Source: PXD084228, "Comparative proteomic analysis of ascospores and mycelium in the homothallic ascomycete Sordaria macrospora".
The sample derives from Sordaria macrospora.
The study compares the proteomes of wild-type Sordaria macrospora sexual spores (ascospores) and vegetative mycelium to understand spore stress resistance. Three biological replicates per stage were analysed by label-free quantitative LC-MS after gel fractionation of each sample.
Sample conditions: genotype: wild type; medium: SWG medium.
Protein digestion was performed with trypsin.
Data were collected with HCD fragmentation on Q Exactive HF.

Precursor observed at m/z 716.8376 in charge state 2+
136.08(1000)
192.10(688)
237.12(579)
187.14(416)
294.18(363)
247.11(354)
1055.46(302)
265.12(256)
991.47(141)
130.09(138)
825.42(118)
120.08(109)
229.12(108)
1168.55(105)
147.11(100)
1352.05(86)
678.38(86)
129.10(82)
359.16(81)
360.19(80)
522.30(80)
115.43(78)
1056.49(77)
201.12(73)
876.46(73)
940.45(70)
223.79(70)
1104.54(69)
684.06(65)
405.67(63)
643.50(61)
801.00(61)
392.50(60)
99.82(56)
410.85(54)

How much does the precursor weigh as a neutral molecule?
Using (m/z − 1.00728) × 2, the mass is 1431.661 Da.

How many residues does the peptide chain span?
Peptide length = 12 residues.

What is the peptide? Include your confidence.
YTIDDM[Oxidation]GVEVFK
Posterior probability: 99%

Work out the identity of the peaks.
147.11 = y1, 294.18 = y2, 522.30 = y4, 678.38 = y6, 825.42 = y7, 940.45 = y8, 1055.46 = y9, 1168.55 = y10, 265.12 = b2, 129.10 = y1-H2O, 130.09 = y1-NH3, 991.47 = y9-CH4SO, 247.11 = b2-H2O, 360.19 = b3-H2O, 237.12 = a2, 201.12 = int ID-CO, 229.12 = int ID, 120.08 = F immonium, 136.08 = Y immonium

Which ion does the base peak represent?
The peak at m/z 136.08 comes from Y immonium, that is, the immonium ion of tyrosine.

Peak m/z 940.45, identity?
mz=940.45; ion=y8; description=the last 8 residues (DMGVEVFK), charge 1+